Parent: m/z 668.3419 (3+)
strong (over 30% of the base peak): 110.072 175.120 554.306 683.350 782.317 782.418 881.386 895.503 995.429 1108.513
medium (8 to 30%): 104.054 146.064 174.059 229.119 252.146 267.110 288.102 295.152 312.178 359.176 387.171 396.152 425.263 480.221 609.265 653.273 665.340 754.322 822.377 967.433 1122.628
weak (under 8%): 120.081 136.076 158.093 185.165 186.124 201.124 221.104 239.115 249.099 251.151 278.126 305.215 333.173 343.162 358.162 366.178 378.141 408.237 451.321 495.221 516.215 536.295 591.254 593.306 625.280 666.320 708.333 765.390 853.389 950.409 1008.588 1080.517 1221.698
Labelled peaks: 175.120 y1 +R | 312.178 y2 +H | 425.263 y3 +I | 554.306 y4 +E | 683.350 y5 +E | 782.418 y6 +V | 895.503 y7 +L | 1008.588 y8 +L | 1122.628 y9 +N | 1221.698 y10 +V | 174.059 b1 +(ac)-M | 288.102 b2 +N | 387.171 b3 +V | 516.215 b4 +E | 653.273 b5 +H | 782.317 b6 +E | 881.386 b7 +V | 995.429 b8 +N | 1108.513 b9 +L | 158.093 y1-17 | 295.152 y2-17 | 408.237 y3-17 | 536.295 y4-18 | 665.340 y5-18 | 666.320 y5-17 | 333.173 y5-18^2+ | 765.390 y6-17 | 146.064 a1 | 359.176 a3 | 625.280 a5 | 754.322 a6 | 853.389 a7 | 967.433 a8 | 1080.517 a9 | 201.124 VE-28 internal | 229.119 VE internal | 239.115 EH-28 internal | 249.099 EH-18 internal | 251.151 IH internal | 267.110 EH internal | 343.162 NVE internal | 358.162 VEE internal | 366.178 VEH internal | 378.141 EHE-18 internal | 396.152 EHE internal | 480.221 NVEH internal | 495.221 VEHE internal | 104.054 imm. M | 110.072 imm. H
Peptide: (ac)-MNVEHEVNLLVEEIHR [secure, 99%]
PTMs: acetylation on the N-terminus
Calculated monoisotopic mass: 2001.9942 Da
Intensity explained: 90%
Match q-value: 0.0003
Measured neutral mass: 2002.004 Da
Order taken from the database: none

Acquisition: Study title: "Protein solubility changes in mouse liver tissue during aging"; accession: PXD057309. Organism of origin: Mus musculus. Conditions of this sample: run type: fraction series; material: liver; fraction: 22. Proteins were cut into peptides with trypsin. The instrument was Orbitrap Exploris 480, and the fragmentation method was HCD.